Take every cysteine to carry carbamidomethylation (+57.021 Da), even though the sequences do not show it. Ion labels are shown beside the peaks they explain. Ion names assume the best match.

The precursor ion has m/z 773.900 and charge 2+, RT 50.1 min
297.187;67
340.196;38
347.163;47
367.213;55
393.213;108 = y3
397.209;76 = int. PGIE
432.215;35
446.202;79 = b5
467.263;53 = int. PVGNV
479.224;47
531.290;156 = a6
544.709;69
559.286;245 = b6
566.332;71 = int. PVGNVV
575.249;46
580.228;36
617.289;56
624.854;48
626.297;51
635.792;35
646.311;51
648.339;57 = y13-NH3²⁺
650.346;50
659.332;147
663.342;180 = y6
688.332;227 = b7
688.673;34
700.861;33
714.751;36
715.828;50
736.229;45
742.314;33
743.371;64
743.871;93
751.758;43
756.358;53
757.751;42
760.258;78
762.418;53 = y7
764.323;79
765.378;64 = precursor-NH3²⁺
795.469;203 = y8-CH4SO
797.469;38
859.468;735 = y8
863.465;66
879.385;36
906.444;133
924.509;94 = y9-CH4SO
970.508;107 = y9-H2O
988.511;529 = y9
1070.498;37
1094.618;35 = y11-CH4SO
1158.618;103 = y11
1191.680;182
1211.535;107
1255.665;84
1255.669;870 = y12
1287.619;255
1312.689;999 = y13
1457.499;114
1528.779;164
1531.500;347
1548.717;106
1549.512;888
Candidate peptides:
* AYGPGIEPVGNVVM(ox)K, 0.99
Modifications: oxidation on M14; Monoisotopic mass: 1545.7861 Da; Intensity explained: 55%; Backbone bonds with an ion: 9 of 14; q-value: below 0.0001; Observed mass: 1545.785 Da

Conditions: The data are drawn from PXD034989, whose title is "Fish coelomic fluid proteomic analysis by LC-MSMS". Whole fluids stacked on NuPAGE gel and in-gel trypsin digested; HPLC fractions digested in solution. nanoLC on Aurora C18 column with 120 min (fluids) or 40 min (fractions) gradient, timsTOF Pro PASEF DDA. The peptides come from proteins digested with trypsin. Measured on timsTOF Pro.